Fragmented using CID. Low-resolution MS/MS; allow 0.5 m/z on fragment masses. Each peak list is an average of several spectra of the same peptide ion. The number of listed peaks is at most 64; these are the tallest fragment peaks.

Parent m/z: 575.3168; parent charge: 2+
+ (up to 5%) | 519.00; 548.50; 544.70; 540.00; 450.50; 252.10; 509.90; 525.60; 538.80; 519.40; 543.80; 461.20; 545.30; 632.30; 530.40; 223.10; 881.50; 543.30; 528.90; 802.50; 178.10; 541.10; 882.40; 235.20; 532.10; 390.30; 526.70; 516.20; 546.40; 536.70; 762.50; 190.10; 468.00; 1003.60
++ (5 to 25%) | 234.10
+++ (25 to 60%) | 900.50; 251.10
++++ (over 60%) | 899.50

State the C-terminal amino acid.
Residue: lysine (K).

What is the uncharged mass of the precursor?
Subtract 1.00728 from the m/z and multiply the result by 2: 1148.619 Da.

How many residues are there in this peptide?
10 amino acid residues.

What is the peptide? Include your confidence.
1) IHPGLLENEK (prob. 99%)

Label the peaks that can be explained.
b2-NH3 234.10
b2 251.10
y8 2+ 450.50
y9-H2O 2+ 509.90
y4 519.40
y8 899.50
y8 13C 900.50

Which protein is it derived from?
Putative 2-hydroxyacid dehydrogenase UNK4.10 (SPAC2E11.10, O14075), residues 278 to 287.